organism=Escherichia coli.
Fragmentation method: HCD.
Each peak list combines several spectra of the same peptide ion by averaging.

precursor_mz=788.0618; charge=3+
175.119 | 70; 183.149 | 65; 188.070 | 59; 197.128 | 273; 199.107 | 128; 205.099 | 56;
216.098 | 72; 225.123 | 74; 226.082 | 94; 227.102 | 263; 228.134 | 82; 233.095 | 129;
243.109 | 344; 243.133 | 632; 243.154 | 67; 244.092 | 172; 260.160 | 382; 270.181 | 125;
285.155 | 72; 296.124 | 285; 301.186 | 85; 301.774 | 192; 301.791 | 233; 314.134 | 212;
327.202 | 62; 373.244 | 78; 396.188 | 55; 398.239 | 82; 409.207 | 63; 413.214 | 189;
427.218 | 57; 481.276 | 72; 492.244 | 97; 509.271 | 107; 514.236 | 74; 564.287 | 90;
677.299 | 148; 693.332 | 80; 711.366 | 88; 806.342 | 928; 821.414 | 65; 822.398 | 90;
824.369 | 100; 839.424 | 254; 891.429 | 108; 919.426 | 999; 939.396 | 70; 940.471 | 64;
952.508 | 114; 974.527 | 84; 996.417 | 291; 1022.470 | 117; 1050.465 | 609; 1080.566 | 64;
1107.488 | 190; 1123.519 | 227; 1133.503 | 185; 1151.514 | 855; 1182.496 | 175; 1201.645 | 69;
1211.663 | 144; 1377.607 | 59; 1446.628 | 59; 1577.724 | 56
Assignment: NRENYEIMTPESIGLNQIQL
Est. probability: 99%
Also possible: nothing close
Molecular formula: C101H164N28O35S
Backbone bonds with an ion: 10 of 19
Source protein: 2-isopropylmalate synthase (leuA, P09151)
Position in protein: 307-326
Organism: Escherichia coli
Stretches of unproven order: N1-N4, P10-E11, S12-I13, G14-Q17, Q19-L20
Peak annotations:
int(TP): 199.107
int(MT-CO): 205.099
int(EN-CO): 216.098
int(EN-H2O): 226.082
int(PE): 227.102
int(LN): 228.134
int(MT): 233.095
int(NQ): 243.109
y2-NH3: 243.133
a2: 243.154
int(EN): 244.092
y2: 260.160
int(GLN): 285.155
int(PES-H2O): 296.124
int(PES): 314.134
y3: 373.244
int(IGLN): 398.239
int(GLNQ): 413.214
int(PESI): 427.218
b4: 514.236
b5: 677.299
b6: 806.342
a7: 891.429
b7: 919.426
a8: 1022.470
b8: 1050.465
a9: 1123.519
b9-H2O: 1133.503
b9: 1151.514
y11: 1211.663
b11: 1377.607
b12-H2O: 1446.628
b13: 1577.724